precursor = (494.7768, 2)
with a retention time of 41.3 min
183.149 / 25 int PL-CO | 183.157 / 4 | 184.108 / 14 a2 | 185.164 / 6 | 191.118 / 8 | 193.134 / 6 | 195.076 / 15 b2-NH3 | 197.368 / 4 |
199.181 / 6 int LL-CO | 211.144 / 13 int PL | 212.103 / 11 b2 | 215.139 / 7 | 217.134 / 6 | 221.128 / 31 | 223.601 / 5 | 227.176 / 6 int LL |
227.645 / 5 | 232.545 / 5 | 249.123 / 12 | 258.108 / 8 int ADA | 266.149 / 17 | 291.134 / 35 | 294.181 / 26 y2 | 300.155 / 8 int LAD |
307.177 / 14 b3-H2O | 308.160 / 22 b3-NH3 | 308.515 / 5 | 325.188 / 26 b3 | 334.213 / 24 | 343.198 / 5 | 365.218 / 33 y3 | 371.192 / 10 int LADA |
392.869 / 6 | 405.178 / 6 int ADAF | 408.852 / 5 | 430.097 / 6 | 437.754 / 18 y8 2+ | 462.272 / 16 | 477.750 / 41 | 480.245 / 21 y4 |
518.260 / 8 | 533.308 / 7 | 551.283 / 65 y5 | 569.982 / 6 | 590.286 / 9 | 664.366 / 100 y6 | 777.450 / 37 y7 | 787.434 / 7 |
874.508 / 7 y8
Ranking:
  NPLLADAFK	0.99
PTMs: none; Molecular formula: C46H73N11O13; Monoisotopic mass: 987.5389 Da; Bonds covered: 7 of 8; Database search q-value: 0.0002; Source protein: Schlafen AlbA-2 domain-containing protein (CT0676, Q8KEL2); Neutral mass: 987.539 Da; Stretches of unproven order: F8-K9

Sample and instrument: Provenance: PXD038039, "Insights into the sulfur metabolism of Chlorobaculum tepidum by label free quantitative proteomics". The sample is from Chlorobaculum tepidum TLS. Recorded for this sample: material: extracellular sulfur globules; time: 20 hours post incubation. Protease: trypsin. How were the ions fragmented? By HCD.